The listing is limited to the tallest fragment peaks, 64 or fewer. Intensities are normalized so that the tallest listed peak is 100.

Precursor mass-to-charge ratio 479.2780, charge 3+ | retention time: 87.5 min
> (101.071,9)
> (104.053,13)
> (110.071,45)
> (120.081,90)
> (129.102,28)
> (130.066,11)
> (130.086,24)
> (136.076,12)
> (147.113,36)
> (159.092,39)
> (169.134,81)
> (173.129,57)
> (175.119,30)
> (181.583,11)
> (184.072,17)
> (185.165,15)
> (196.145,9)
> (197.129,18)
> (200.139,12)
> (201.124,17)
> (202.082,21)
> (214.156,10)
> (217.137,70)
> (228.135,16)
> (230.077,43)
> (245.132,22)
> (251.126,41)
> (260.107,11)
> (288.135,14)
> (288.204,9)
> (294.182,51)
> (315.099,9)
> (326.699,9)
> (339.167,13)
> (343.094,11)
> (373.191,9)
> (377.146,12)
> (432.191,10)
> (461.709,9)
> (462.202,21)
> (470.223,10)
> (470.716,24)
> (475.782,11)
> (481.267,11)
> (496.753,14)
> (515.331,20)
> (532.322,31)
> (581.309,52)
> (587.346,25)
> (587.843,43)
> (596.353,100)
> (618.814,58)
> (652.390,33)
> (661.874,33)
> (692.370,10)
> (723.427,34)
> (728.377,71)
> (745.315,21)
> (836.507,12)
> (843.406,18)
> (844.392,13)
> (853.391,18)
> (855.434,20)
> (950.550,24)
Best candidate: LMQLNLAHNILR
Probability: 0.99
PTMs: none
Calculated mass: 1434.8129 Da
Matched intensity: 33%
Bonds covered: 10 of 11
Source protein: Prolargin (PRELP, P51888)
Taxon: Homo sapiens
Cleavage: one end was not made by the enzyme
Explained peaks:
| m/z | ion |
|---|---|
| 175.119 | y1 |
| 288.204 | y2 |
| 515.331 | y4 |
| 652.390 | y5 |
| 326.699 | y5++ |
| 723.427 | y6 |
| 836.507 | y7 |
| 950.550 | y8 |
| 475.782 | y8++ |
| 532.322 | y9++ |
| 596.353 | y10++ |
| 661.874 | y11++ |
| 245.132 | b2 |
| 373.191 | b3 |
| 587.843 | y10-NH3++ |
| 217.137 | a2 |
| 101.071 | immonium Q |
| 104.053 | immonium M |
| 110.071 | immonium H |

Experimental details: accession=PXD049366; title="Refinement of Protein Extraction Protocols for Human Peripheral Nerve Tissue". The sample originates from Homo sapiens. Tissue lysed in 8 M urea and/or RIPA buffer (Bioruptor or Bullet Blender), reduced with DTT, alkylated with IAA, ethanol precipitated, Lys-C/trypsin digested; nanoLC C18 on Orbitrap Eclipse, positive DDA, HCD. The sample: material: sural nerve tissue, fresh frozen; extract: RIPA buffer then 8 M urea, Bullet Blender; dose: 10000 µg tissue. The protease here was trypsin. Fragmentation: HCD; instrument: Orbitrap Eclipse.